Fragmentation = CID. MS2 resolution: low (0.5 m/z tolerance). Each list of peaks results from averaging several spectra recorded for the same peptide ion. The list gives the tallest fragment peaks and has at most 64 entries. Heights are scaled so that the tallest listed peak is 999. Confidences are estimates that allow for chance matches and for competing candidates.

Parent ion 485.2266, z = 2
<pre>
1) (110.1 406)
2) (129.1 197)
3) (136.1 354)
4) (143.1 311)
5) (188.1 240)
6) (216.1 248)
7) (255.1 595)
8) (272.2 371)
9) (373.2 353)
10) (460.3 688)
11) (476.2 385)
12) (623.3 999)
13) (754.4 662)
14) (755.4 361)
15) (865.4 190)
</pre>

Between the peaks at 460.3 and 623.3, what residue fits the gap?
Taking the difference yields 163.0, in agreement with tyrosine (Y), residue mass 163.1.

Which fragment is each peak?
272.2 [y2]; 373.2 [y3]; 460.3 [y4]; 623.3 [y5]; 754.4 [y6]; 216.1 [b2]; 255.1 [y2-NH3]; 188.1 [a2]; 476.2 [precursor-H2O++]; 136.1 [Y immonium]; 755.4 [y6 isotope]

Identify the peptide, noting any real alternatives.
NTMYSTPR
Confidence: 0.99

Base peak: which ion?
mz=623.3; ion=y5; description=the last 5 residues (YSTPR), charge 1+

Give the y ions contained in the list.
y2, y3, y4, y5 and y6.

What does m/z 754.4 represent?
mz=754.4; ion=y6; description=the last 6 residues (MYSTPR), charge 1+